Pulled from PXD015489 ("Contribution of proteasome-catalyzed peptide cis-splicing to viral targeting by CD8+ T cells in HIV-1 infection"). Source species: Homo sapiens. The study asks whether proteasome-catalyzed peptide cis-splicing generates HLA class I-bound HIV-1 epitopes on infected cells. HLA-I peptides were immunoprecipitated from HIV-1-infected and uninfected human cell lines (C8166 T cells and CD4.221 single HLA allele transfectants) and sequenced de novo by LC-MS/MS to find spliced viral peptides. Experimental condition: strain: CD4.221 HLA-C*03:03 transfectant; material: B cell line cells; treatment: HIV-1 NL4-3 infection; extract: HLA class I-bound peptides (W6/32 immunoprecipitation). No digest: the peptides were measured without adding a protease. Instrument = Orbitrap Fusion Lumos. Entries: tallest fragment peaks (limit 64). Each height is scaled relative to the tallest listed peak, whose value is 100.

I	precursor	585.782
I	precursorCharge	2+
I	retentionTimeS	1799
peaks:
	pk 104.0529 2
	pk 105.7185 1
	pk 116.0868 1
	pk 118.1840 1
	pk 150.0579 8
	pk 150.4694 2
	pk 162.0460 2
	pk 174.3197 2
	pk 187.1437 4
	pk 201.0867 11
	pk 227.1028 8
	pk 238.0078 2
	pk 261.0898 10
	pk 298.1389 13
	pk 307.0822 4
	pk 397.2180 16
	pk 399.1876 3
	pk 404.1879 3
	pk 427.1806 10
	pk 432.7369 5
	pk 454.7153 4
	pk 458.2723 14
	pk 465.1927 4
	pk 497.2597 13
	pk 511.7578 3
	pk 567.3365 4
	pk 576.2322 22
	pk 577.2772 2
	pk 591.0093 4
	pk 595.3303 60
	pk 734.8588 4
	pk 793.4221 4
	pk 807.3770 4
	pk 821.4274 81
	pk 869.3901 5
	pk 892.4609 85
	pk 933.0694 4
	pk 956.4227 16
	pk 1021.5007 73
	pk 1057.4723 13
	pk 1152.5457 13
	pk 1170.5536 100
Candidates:
1. LTSRHPEAEM (firm, 99%)
Elemental formula: C48H79N15O17S
Calculated mass: 1169.5499 Da
Intensity explained: 84%
Bonds covered: 8 of 9
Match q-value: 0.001
Organism: Homo sapiens
Precursor neutral mass: 1169.549 Da
Fragment matches: 104.0529 is imm(M), 150.0579 is y1, 187.1437 is a2, 201.0867 is internal EA, 227.1028 is internal PE, 261.0898 is y2-H2O, 298.1389 is internal PEA, 427.1806 is internal PEAE, 458.2723 is b4, 567.3365 is a5, 576.2322 is y5, 595.3303 is b5, 821.4274 is b7, 869.3901 is y7, 892.4609 is b8, 956.4227 is y8, 1021.5007 is b9, 1057.4723 is y9, 1170.5536 is parent